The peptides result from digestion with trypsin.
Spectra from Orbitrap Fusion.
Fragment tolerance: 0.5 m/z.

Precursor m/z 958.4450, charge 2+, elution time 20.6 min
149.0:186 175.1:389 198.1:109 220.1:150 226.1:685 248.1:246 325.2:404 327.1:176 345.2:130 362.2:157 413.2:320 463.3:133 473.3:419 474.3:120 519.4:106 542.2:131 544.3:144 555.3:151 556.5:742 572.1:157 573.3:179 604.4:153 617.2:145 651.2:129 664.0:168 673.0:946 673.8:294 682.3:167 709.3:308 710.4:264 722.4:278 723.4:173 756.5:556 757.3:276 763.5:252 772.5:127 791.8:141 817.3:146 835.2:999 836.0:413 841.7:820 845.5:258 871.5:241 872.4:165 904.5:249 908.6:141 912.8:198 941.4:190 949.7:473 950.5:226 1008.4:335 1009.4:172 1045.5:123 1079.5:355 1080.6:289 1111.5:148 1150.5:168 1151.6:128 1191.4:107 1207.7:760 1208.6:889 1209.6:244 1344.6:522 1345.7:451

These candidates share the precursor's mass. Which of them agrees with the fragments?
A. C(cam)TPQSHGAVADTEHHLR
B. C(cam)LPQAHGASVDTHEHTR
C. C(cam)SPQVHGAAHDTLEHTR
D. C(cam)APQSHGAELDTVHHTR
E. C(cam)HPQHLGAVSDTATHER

C, i.e. C(cam)SPQVHGAAHDTLEHTR. Looking at matched b and y ions, we get 3 for A, 8 for B, 21 for C, 4 for D and 5 for E.

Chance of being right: 99%
Peak assignments: y1 175.1; a2 220.1; b2 248.1; b3-H2O 327.1; b3 345.2; y3 413.2; b4 473.3; b4 isotope 474.3; y4 542.2; a5 544.3; b5-NH3 555.3; b5 572.1; y11^2 604.4; y12-H2O^2 664.0; y12^2 673.0; b6 709.3; y13^2 722.4; y6 756.5; y6 isotope 757.3; y15^2 835.2; y7 871.5; y7 isotope 872.4; precursor-H2O^2 949.7; y8 1008.4; y8 isotope 1009.4; b10 1045.5; y9 1079.5; y9 isotope 1080.6; y10 1150.5; y10 isotope 1151.6; y11 1207.7; y12 1344.6; y12 isotope 1345.7